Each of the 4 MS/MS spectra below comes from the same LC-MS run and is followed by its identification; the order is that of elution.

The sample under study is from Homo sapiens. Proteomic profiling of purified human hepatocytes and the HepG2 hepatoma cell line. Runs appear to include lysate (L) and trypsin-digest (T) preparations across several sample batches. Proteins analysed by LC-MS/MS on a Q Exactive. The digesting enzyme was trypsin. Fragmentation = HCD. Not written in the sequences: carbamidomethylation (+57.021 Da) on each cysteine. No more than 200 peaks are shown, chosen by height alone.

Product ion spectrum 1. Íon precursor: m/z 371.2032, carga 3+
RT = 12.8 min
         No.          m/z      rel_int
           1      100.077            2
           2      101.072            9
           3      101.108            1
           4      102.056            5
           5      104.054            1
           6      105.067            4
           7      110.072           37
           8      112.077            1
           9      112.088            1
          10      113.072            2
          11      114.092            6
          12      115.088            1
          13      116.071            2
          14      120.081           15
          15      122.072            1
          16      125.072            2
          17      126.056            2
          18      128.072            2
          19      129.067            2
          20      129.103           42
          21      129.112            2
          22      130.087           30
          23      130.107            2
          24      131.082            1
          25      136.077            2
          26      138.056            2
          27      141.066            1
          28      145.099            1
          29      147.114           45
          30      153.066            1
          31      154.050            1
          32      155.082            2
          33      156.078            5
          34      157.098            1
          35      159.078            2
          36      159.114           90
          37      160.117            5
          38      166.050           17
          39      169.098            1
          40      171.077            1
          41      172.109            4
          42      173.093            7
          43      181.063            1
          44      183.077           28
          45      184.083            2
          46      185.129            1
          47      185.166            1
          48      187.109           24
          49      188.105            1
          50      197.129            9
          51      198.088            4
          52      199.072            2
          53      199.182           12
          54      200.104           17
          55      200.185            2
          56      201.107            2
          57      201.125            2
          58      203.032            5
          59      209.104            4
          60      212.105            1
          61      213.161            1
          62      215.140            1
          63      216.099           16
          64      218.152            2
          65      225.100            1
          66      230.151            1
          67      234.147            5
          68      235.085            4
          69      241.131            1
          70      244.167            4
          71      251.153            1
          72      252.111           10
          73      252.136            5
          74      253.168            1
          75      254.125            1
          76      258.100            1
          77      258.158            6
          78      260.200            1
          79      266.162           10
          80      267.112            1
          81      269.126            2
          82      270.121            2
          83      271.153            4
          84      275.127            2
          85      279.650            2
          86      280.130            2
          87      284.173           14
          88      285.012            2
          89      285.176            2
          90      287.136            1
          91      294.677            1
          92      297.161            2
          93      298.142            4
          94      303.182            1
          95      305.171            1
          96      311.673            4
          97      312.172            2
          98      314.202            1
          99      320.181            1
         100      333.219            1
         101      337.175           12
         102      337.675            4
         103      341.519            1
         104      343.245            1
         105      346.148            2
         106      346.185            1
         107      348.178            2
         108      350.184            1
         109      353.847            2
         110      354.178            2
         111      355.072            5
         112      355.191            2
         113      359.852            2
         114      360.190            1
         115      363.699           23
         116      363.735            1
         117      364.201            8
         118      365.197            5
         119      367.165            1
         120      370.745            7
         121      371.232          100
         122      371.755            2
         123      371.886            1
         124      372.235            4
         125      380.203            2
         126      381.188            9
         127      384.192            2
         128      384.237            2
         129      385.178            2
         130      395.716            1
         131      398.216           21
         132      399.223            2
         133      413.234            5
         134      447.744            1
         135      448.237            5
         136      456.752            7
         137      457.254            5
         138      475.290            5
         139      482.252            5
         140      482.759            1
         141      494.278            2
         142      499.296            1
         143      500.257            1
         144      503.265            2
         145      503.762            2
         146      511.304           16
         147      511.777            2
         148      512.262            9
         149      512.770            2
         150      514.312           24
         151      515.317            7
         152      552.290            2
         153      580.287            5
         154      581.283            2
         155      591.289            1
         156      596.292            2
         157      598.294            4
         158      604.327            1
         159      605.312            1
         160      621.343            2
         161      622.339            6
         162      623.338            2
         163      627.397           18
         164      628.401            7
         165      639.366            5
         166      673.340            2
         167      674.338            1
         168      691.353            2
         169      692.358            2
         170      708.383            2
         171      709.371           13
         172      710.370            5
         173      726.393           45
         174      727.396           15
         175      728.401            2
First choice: AQSVSQINHK
Reliability: confident
Fragment assignments: 101.07 imm(Q) | 101.11 imm(K) | 110.07 imm(H) | 129.10 y1-H2O | 130.09 y1-NH3 | 130.11 y1-H2O M+1 | 147.11 y1 | 159.11 int(SV-CO) | 160.12 int(SV-CO) M+1 | 169.10 int(SV-H2O) | 172.11 a2 | 183.08 b2-NH3 | 184.08 b2-NH3 M+1 | 187.11 int(SV) | 188.11 int(QS-CO) | 198.09 int(QS-H2O) | 200.10 b2 | 201.11 b2 M+1 | 216.10 int(QS) | 252.11 int(NH) | 266.16 y2-H2O | 269.13 b3-H2O | 284.17 y2 | 285.18 y2 M+1 | 287.14 b3 | 311.67 y5-NH3 2+ | 312.17 y5-NH3 2+ M+1 | 320.18 y5 2+ | 355.19 y6-NH3 2+ | 363.70 y6 2+ | 364.20 y6 2+ M+1 | 365.20 prec-H2O 3+ | 380.20 y3-H2O | 381.19 y3-NH3 | 398.22 y3 | 399.22 y3 M+1 | 413.23 y7 2+ | 447.74 y8-H2O 2+ | 448.24 y8-NH3 2+ | 456.75 y8 2+ | 457.25 y8 2+ M+1 | 494.28 y4-NH3 | 511.30 y4 | 511.78 y9-H2O 2+ | 512.26 y9-NH3 2+ | 622.34 y5-NH3 | 623.34 y5-NH3 M+1 | 639.37 y5 | 708.38 y6-H2O | 709.37 y6-NH3 | 710.37 y6-NH3 M+1 | 726.39 y6 | 727.40 y6 M+1 | 728.40 y6 M+2

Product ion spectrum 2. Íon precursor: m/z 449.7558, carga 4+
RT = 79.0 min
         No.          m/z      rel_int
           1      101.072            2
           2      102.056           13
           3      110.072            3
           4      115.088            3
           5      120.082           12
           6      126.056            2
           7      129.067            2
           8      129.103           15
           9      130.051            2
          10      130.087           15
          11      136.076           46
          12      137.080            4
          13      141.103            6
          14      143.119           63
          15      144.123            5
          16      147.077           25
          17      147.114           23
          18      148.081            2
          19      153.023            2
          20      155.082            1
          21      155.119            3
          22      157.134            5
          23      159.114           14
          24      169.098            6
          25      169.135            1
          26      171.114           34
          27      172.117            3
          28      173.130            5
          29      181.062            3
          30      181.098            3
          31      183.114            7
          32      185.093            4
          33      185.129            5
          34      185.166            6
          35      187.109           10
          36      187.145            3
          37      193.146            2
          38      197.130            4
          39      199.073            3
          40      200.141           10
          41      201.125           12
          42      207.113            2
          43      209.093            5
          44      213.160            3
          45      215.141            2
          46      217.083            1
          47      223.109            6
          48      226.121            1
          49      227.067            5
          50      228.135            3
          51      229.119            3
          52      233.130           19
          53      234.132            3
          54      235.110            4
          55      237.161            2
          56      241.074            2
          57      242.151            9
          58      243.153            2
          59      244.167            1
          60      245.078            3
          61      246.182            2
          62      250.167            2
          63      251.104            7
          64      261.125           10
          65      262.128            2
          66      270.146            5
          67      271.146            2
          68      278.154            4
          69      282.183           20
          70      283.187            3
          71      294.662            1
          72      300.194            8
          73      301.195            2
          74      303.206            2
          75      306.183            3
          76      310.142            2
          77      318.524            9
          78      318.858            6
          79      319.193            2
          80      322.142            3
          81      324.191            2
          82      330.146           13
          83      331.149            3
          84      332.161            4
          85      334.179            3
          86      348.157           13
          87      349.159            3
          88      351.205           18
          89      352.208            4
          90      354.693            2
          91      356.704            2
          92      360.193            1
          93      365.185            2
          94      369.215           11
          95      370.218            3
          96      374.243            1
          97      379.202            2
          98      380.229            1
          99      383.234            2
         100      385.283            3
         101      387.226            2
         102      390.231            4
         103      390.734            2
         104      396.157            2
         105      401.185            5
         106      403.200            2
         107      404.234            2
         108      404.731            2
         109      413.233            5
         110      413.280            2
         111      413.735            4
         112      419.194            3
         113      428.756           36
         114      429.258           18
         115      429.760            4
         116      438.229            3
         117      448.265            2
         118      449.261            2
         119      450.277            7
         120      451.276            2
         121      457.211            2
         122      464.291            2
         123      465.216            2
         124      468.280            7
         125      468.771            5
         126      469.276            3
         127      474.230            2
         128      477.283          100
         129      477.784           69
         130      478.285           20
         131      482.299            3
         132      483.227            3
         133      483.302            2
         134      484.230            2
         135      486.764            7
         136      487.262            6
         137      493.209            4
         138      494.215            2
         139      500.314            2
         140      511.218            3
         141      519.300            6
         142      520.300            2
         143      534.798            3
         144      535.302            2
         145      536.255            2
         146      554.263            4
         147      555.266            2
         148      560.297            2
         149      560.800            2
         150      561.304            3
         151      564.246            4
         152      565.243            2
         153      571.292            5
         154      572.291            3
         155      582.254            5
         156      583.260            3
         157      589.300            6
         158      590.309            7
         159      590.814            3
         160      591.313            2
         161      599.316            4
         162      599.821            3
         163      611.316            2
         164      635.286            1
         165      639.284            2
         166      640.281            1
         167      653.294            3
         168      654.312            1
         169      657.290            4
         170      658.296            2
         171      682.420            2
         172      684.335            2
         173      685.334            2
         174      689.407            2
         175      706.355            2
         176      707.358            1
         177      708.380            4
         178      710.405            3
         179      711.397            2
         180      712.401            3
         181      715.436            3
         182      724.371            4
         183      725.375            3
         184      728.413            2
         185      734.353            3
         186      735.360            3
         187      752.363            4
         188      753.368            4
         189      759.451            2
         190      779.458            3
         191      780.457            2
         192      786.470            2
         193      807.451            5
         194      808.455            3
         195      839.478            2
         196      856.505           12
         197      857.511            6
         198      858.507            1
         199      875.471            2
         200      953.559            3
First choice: LSVISVEDPPQRTAGVK
Reliability: confident
Fragment assignments: 101.07 imm(Q) | 102.06 imm(E) | 129.10 y1-H2O | 130.09 y1-NH3 | 147.11 y1 | 173.13 a2 | 183.11 b2-H2O | 201.13 b2 | 228.14 int(AGV) | 246.18 y2 | 282.18 b3-H2O | 283.19 b3-H2O M+1 | 300.19 b3 | 301.20 b3 M+1 | 303.21 y3 | 310.14 int(DPP) | 318.52 y9 3+ | 318.86 y9 3+ M+1 | 319.19 y9 3+ M+2 | 374.24 y4 | 380.23 y7 2+ | 385.28 a4 | 387.23 int(SVIS) | 413.28 b4 | 428.76 y8 2+ | 429.26 y8 2+ M+1 | 429.76 y8 2+ M+2 | 468.28 y9-H2O 2+ | 468.77 y9-NH3 2+ | 469.28 y9-NH3 2+ M+1 | 477.28 y9 2+ | 477.78 y9 2+ M+1 | 478.29 y9 2+ M+2 | 482.30 b5-H2O | 483.30 b5-H2O M+1 | 500.31 b5 | 534.80 y10 2+ | 535.30 y10 2+ M+1 | 590.31 y11-H2O 2+ | 590.81 y11-H2O 2+ M+1 | 591.31 y11-H2O 2+ M+2 | 599.32 y11 2+ | 599.82 y11 2+ M+1 | 759.45 y7 | 839.48 y8-NH3 | 856.51 y8 | 857.51 y8 M+1 | 858.51 y8 M+2 | 953.56 y9

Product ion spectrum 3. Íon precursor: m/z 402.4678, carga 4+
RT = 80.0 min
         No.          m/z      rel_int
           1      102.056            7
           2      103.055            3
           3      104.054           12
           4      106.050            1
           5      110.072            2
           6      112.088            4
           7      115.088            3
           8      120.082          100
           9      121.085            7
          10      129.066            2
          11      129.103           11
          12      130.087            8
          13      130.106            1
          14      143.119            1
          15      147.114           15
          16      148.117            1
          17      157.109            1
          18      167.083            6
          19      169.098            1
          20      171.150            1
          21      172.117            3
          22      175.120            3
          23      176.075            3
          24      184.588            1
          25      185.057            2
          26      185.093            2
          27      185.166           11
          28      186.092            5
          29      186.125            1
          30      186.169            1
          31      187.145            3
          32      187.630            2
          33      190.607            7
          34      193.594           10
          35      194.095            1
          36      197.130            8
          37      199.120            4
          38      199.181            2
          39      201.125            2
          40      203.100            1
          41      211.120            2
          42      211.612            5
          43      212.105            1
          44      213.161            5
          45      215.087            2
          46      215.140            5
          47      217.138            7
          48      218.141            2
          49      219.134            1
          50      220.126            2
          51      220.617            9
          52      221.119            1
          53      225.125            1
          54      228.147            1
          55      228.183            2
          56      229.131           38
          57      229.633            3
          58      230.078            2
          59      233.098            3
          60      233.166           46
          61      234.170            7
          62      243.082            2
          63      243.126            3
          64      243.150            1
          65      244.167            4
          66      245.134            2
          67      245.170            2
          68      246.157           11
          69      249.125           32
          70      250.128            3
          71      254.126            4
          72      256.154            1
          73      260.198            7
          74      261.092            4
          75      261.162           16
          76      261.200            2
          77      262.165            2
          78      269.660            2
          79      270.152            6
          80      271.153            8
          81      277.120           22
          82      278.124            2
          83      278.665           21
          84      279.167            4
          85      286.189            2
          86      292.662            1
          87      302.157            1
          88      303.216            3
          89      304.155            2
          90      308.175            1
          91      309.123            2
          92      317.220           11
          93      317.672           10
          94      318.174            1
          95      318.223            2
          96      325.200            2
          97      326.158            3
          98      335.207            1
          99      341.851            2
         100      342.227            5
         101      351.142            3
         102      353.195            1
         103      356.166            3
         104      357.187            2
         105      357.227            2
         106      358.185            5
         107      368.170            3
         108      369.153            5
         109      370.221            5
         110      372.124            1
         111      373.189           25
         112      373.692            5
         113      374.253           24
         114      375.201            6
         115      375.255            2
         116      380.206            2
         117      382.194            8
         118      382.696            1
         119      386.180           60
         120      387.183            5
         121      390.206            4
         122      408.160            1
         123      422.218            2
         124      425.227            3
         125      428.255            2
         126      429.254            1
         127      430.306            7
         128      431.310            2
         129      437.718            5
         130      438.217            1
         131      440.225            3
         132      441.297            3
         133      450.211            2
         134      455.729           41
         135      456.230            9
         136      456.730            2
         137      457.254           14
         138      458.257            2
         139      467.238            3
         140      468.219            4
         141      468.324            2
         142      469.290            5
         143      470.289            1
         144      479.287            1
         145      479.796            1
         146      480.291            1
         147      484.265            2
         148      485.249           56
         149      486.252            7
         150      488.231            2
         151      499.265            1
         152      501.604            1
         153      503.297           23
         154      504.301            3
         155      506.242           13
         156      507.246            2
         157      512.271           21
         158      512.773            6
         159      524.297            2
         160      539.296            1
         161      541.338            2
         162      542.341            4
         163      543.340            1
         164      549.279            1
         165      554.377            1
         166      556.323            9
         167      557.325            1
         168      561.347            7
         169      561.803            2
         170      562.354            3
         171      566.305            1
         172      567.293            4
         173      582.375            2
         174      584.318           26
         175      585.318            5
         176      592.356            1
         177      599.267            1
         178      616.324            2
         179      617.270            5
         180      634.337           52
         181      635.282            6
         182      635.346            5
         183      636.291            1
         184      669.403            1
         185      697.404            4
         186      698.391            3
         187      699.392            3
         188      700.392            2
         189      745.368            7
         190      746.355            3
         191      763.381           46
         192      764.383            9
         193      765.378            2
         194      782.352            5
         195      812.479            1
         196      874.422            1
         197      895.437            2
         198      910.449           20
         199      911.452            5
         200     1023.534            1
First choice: DNRVVLFEMEARK
Reliability: confident
Fragment assignments: 102.06 imm(E) | 104.05 imm(M) | 112.09 imm(R-NH3) | 120.08 imm(F) | 121.09 imm(F) M+1 | 129.10 y1-H2O | 130.09 y1-NH3 | 130.11 y1-H2O M+1 | 147.11 y1 | 148.12 y1 M+1 | 184.59 b3-H2O 2+ | 185.17 int(VL-CO) | 186.17 int(VL-CO) M+1 | 187.63 y3 2+ | 193.59 b3 2+ | 194.10 b3 2+ M+1 | 213.16 int(VL) | 228.15 int(AR) | 230.08 b2 | 233.10 int(EM-CO) | 233.17 int(LF-CO) | 234.17 int(LF-CO) M+1 | 243.08 int(EM-H2O) | 243.13 b4 2+ | 243.15 y4-H2O 2+ | 249.13 int(FE-CO) | 250.13 int(FE-CO) M+1 | 261.09 int(EM) | 261.16 int(LF) | 262.17 int(LF) M+1 | 271.15 int(NR) | 277.12 int(FE) | 278.12 int(FE) M+1 | 286.19 y2-NH3 | 292.66 b5 2+ | 303.22 y2 | 304.16 y7 3+ | 317.67 y5 2+ | 318.17 y5 2+ M+1 | 341.85 y8 3+ | 357.19 int(EAR) | 357.23 y3-NH3 | 358.19 a3 | 368.17 b3-H2O | 369.15 b3-NH3 | 370.22 int(NRV) | 373.19 y6-H2O 2+ | 373.69 y6-H2O 2+ M+1 | 374.25 y3 | 375.26 y3 M+1 | 382.19 y6 2+ | 382.70 y6 2+ M+1 | 386.18 b3 | 387.18 b3 M+1 | 390.21 int(LFE) | 408.16 int(FEM) | 455.73 y7 2+ | 456.23 y7 2+ M+1 | 456.73 y7 2+ M+2 | 457.25 a4 | 458.26 a4 M+1 | 467.24 b4-H2O | 468.22 b4-NH3 | 469.29 int(NRVV) | 485.25 b4 | 486.25 b4 M+1 | 488.23 int(MEAR) | 503.30 y4 | 504.30 y4 M+1 | 512.27 y8 2+ | 512.77 y8 2+ M+1 | 556.32 a5 | 557.33 a5 M+1 | 561.80 y9 2+ | 566.31 b5-H2O | 567.29 b5-NH3 | 584.32 b5 | 585.32 b5 M+1 | 616.32 y5-H2O | 634.34 y5 | 635.35 y5 M+1 | 669.40 a6 | 697.40 b6 | 745.37 y6-H2O | 746.36 y6-NH3 | 763.38 y6 | 764.38 y6 M+1 | 910.45 y7 | 911.45 y7 M+1 | 1023.53 y8

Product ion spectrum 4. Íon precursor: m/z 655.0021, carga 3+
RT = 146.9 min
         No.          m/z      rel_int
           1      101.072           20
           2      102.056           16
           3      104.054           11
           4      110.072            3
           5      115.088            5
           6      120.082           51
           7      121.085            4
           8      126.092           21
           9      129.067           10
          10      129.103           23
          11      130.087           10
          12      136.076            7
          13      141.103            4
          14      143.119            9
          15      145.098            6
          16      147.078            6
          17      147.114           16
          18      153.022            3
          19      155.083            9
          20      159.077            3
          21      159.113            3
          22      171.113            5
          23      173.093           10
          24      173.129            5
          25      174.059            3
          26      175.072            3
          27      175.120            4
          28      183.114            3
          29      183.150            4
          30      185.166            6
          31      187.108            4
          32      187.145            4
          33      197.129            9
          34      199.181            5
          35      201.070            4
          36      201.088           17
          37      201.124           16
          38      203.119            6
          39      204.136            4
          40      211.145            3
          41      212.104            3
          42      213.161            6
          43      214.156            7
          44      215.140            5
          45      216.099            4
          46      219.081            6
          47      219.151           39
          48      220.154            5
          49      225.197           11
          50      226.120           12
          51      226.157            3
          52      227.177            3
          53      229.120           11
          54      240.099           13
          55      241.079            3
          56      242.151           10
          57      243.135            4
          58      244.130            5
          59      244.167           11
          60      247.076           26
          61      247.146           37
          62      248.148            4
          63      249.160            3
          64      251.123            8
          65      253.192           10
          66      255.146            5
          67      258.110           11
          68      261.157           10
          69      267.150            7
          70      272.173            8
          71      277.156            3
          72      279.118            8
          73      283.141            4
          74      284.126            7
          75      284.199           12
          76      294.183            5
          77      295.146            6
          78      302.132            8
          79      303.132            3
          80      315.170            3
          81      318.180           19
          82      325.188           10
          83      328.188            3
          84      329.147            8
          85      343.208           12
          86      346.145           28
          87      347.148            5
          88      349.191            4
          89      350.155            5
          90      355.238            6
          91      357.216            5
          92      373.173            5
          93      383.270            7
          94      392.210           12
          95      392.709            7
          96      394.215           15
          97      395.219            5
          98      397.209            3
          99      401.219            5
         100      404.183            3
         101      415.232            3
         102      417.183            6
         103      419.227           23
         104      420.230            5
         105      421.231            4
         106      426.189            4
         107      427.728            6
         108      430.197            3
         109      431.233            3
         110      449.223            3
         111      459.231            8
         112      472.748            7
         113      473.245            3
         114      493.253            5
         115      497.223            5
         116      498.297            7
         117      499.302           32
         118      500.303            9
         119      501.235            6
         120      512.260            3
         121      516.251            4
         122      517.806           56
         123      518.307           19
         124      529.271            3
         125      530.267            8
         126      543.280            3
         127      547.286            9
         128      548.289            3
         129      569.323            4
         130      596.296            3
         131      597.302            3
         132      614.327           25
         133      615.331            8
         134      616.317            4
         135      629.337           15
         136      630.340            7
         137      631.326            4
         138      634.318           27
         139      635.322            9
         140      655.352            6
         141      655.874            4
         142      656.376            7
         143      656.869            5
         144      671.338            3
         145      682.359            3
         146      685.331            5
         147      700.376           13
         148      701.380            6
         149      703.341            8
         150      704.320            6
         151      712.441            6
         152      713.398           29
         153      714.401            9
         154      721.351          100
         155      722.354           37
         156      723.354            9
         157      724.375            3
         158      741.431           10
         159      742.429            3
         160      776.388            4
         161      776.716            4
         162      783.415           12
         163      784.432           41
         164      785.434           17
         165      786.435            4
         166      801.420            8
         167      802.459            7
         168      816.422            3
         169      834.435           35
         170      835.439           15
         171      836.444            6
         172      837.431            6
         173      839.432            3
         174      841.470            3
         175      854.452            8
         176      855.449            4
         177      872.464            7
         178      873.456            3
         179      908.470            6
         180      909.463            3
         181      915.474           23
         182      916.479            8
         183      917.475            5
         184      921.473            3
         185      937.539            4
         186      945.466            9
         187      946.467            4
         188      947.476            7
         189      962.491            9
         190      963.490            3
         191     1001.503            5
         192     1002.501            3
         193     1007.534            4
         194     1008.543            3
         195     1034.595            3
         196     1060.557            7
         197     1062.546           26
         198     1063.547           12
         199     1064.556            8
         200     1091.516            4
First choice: MDVLK(ac)ATAEQISSQTGNK
Reliability: fairly confident
Other candidates: (ac)-MDVLKATAEQISSQTGNK [doubtful]
Fragment assignments for the leading candidate: 101.07 imm(Q) | 102.06 imm(E) | 104.05 imm(M) | 126.09 imm(K(ac)-NH3) | 129.10 y1-H2O | 130.09 y1-NH3 | 143.12 imm(K(ac)) | 147.11 y1 | 219.08 a2 | 244.13 y2-NH3 | 247.08 b2 | 261.16 y2 | 303.13 int(SSQ) | 315.17 b5 2+ | 318.18 y3 | 328.19 int(DVL) | 329.15 int(AEQ) | 346.15 b3 | 347.15 b3 M+1 | 355.24 int(LK(ac)A) | 373.17 int(ATAE) | 383.27 int(VLK(ac)) | 392.21 b7-H2O 2+ | 392.71 b7-H2O 2+ M+1 | 401.22 b7 2+ | 404.18 int(SSQT) | 419.23 y4 | 420.23 y4 M+1 | 427.73 b8-H2O 2+ | 430.20 int(TAEQ) | 431.23 a4 | 459.23 b4 | 472.75 y9-H2O 2+ | 473.25 y9-H2O 2+ M+1 | 498.30 int(DVLK(ac)) | 529.27 y5-H2O | 547.29 y5 | 548.29 y5 M+1 | 629.34 b5 | 630.34 b5 M+1 | 634.32 y6 | 635.32 y6 M+1 | 682.36 b6-H2O | 700.38 b6 | 701.38 b6 M+1 | 703.34 y7-H2O | 704.32 y7-NH3 | 721.35 y7 | 722.35 y7 M+1 | 723.35 y7 M+2 | 783.42 b7-H2O | 801.42 b7 | 816.42 y8-H2O | 834.44 y8 | 835.44 y8 M+1 | 836.44 y8 M+2 | 854.45 b8-H2O | 855.45 b8-H2O M+1 | 872.46 b8 | 945.47 y9-NH3 | 946.47 y9-NH3 M+1 | 962.49 y9 | 963.49 y9 M+1 | 1001.50 b9 | 1002.50 b9 M+1